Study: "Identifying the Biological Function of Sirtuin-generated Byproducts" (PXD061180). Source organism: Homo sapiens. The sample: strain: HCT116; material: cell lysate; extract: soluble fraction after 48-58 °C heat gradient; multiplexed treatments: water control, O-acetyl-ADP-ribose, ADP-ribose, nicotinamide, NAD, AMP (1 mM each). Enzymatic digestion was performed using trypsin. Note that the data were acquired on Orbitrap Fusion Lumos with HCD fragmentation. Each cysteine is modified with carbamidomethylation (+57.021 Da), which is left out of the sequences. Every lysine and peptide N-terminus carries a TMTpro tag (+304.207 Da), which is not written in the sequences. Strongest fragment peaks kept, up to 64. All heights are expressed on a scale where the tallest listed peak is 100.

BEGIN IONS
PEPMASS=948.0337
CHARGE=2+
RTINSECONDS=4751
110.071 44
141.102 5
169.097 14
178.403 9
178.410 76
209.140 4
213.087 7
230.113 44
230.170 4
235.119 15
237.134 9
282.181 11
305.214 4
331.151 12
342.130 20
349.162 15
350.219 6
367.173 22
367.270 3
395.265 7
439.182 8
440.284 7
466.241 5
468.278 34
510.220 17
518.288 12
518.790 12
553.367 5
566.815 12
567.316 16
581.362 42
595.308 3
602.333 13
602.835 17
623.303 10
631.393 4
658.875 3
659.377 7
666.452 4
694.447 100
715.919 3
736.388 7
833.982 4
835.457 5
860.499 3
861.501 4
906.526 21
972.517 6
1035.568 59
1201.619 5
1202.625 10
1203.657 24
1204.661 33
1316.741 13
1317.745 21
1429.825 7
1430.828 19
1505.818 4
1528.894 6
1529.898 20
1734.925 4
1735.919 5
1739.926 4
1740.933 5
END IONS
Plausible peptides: {"YILPDEPAIIVHPN": "firm, 99%"}
PTMs: only the fixed ones
Mass error: +0.2 ppm
Matched intensity: 70%
Cleavages seen: 10 of 13
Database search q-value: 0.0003
Protein match: Cell division cycle and apoptosis regulator protein 1 (CCAR1, Q8IX12)
Position in protein: 721-734
Organism: Homo sapiens
Residues the ladder does not order: P4-D5, P7-A8, P13-N14
Ion assignments: 230.113 -> y2, 367.173 -> y3, 466.241 -> y4, 860.499 -> y8, 1201.619 -> y11, 468.278 -> b1, 581.362 -> b2, 694.447 -> b3, 906.526 -> b5, 1035.568 -> b6, 1203.657 -> b8, 1316.741 -> b9, 1429.825 -> b10, 1528.894 -> b11, 213.087 -> y2-NH3, 349.162 -> y3-H2O, 972.517 -> y9-NH3, 440.284 -> a1, 553.367 -> a2, 666.452 -> a3, 141.102 -> PA-CO internal, 169.097 -> PA internal, 209.140 -> VH-CO internal, 235.119 -> HP internal, 237.134 -> VH internal, 282.181 -> PAI internal, 342.130 -> PDE internal, 350.219 -> IVH internal, 395.265 -> PAII internal, 439.182 -> PDEP internal, 510.220 -> PDEPA internal, 623.303 -> PDEPAI internal, 631.393 -> PAIIVH internal, 110.071 -> Imm-H, 305.214 -> cleaved tag, 861.501 -> y8 M+1, 1204.661 -> b8 M+1, 1317.745 -> b9 M+1